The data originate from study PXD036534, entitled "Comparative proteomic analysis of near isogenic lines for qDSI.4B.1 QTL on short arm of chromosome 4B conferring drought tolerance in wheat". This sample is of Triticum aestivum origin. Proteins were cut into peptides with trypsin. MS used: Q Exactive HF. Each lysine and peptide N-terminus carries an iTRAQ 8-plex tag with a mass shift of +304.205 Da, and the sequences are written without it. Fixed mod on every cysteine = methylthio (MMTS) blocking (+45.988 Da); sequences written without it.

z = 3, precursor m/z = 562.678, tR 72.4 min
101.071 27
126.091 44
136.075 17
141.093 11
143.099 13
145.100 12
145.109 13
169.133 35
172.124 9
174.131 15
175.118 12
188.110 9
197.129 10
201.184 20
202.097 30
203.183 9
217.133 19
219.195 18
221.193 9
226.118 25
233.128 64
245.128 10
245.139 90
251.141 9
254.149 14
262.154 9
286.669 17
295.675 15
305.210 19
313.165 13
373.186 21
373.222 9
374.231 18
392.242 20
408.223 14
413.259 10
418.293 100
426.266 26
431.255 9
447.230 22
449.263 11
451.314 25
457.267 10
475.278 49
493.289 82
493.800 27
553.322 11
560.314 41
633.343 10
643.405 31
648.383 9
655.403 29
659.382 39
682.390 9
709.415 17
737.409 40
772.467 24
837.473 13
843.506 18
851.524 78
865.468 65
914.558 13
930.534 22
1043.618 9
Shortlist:
* LPQLSALVIQSGR 0.99
Formula: C68[13C]7H132N21[15N]O21
Calculated monoisotopic mass: 1685.0143 Da
Cleavages seen: 9 of 12
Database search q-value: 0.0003
From protein: non-specific serine/threonine protein kinase (CFC21_052106, A0A9R1K6A4)
Residues: 314-326
Species: Triticum aestivum
Precursor neutral mass: 1685.012 Da
Residues whose order the peaks leave open: P2-Q3, Q10-G12
What each peak is: b1 418.293 | y5 560.314 | y6 659.382 | b3 643.405 | immonium Q 101.071 | y7 772.467 | y9 930.534 | y4 447.230 | tag ion 305.210 | y8 843.506 | b6 914.558 | y1 175.118 | y10 1043.618